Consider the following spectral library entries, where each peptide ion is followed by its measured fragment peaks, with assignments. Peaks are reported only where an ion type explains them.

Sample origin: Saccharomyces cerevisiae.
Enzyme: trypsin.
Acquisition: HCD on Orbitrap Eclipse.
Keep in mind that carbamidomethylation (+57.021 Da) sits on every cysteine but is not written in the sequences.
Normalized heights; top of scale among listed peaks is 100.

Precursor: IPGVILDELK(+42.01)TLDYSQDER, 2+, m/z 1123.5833
```text
175.12, 27% y1
183.15, 14% a2
211.15, 13% b2
254.15, 97% int. PGV
268.17, 40% b3
270.18, 10% int. GVI
304.16, 78% y2
339.24, 96% a4
367.23, 99% b4
452.32, 36% a5
471.24, 10% int. ILDE
480.32, 56% b5
595.35, 38% int. PGVILD
634.28, 18% y5
797.34, 85% y6
809.48, 14% a8
837.47, 16% b8
895.35, 11% y7-NH3
912.37, 42% y7
1025.45, 36% y8
1067.04, 11% y18^2
1067.54, 21% y18^2 13C
1126.50, 100% y9
1296.61, 77% y10
1409.69, 48% y11
1538.74, 65% y12
1653.76, 92% y13
1766.84, 88% y14
1879.92, 59% y15
```
Estimated confidence: 0.99

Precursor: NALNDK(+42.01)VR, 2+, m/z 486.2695
```text
126.09, 24% Imm-K(ac)-NH3
157.13, 6% int. AL-CO
158.09, 53% a2
175.12, 20% y1
185.13, 2% int. AL
186.09, 30% b2
228.14, 2% int. LN
274.19, 10% y2
281.16, 4% b3-H2O
282.15, 5% b3-NH3
286.14, 2% int. DK(+42.01)
299.17, 14% b3
385.21, 2% y6-NH3^2
393.73, 2% y6^2
400.18, 5% int. NDK(+42.01)
444.29, 19% y3
559.32, 23% y4
656.34, 11% y5-NH3
673.36, 100% y5
769.42, 5% y6-NH3
786.45, 74% y6
797.42, 3% b7
857.49, 7% y7
```
Estimated confidence: 0.99

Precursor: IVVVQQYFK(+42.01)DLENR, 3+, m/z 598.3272
```text
171.15, 12% int. VV-CO
175.12, 18% y1
185.17, 58% a2
199.14, 10% int. VV
213.16, 44% b2
228.14, 14% int. VQ
257.13, 17% int. QQ
286.14, 9% int. K(+42.01)D
289.16, 30% y2
312.23, 29% b3
327.20, 15% int. VVQ
356.19, 12% int. VQQ
408.72, 14% y6^2
411.30, 14% b4
418.21, 26% y3
433.21, 9% int. FK(+42.01)D
455.26, 9% int. VVQQ
482.25, 11% y7^2
514.26, 6% y4-NH3
531.29, 50% y4
539.36, 13% b5
618.80, 6% y9-H2O^2
646.32, 100% y5
667.41, 20% b6
682.84, 14% y10-H2O^2
683.34, 15% y10-H2O^2 13C
816.42, 95% y6
830.48, 11% b7
963.49, 75% y7
1126.55, 45% y8
1237.59, 6% y9-NH3
1254.61, 24% y9
1382.67, 9% y10
```
Estimated confidence: 0.99